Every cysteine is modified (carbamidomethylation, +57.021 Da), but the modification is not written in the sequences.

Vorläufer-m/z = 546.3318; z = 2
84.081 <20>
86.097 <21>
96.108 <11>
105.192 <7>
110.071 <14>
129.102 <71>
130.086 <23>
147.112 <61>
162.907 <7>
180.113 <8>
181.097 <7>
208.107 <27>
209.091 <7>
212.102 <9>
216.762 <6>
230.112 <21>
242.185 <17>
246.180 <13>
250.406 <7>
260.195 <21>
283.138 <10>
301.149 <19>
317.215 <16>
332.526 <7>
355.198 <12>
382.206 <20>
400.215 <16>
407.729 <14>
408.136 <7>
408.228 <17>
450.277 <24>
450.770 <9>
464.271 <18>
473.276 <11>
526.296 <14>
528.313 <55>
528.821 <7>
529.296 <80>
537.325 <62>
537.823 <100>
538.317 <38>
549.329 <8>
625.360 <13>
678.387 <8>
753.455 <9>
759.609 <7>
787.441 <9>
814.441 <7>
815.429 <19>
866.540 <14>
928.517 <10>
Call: QPLKVEHLK
Match confidence: 99%
Runners-up: none found
Elemental formula: C50H86N14O13
Mass error: -0.8 ppm
Share of listed intensity explained: 45%
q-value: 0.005
Protein's organism: Aspergillus brasiliensis
Observed mass: 1090.649 Da
Order taken from the database: Q1-P2, E6-H7
Fragment ions:
- imm. K-NH3, 84.081
- imm. L/I, 86.097
- imm. H, 110.071
- y1-H2O+, 129.102
- y1-NH3+, 130.086
- y1+, 147.112
- b2-H2O+, 208.107
- b2-NH3+, 209.091
- y2-H2O+, 242.185
- y2+, 260.195
- b7-H2O++, 407.729
- b8-H2O++, 464.271
- b8++, 473.276
- y4+, 526.296
- parent-H2O++, 537.325
- y5+, 625.360
- y6+, 753.455
- b7-NH3+, 815.429
- y7+, 866.540
- b8-NH3+, 928.517

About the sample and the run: Biological source: Aspergillus brasiliensis CBS 101740. The sample: strain: CBS 101740; material: conidia; treatment: untreated control; dose: 0 J/cm2. The enzyme used for digestion was trypsin. The spectra were recorded on Q Exactive HF.